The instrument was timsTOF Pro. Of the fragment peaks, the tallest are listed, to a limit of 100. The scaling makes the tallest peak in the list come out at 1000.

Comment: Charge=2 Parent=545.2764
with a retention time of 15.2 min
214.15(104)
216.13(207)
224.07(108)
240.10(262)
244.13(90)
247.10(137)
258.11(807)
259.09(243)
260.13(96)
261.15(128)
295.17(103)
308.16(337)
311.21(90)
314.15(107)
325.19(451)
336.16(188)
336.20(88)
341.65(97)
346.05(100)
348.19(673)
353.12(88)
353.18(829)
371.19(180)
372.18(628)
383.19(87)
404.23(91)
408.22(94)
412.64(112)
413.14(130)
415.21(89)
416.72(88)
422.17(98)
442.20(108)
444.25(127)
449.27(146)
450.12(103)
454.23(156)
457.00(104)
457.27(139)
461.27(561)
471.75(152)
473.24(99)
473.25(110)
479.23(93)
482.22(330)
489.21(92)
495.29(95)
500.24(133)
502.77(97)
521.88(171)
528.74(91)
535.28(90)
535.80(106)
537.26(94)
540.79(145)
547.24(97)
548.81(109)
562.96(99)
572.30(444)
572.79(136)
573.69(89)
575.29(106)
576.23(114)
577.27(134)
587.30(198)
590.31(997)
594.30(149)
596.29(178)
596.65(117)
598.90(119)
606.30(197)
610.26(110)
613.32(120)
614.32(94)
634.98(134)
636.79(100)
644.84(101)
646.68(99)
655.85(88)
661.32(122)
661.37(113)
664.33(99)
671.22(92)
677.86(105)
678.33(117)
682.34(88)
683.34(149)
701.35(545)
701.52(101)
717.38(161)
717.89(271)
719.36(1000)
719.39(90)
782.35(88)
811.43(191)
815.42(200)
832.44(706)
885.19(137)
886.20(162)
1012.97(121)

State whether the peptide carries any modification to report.
Modifications to report: none.

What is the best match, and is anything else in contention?
EQIEELSKN 99%

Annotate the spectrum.
internal-SK = 216.13, b2-H2O = 240.10, y2-NH3 = 244.13, b2 = 258.11, internal-EE = 259.09, y2 = 261.15, y3 = 348.19, b3-H2O = 353.18, b3 = 371.19, internal-IEE = 372.18, y7^2 = 416.72, y4-NH3 = 444.25, y4 = 461.27, y8-H2O^2 = 471.75, b4-H2O = 482.22, b4 = 500.24, y5-H2O = 572.30, y5 = 590.31, y6-H2O = 701.35, y6 = 719.36, y7-NH3 = 815.42, y7 = 832.44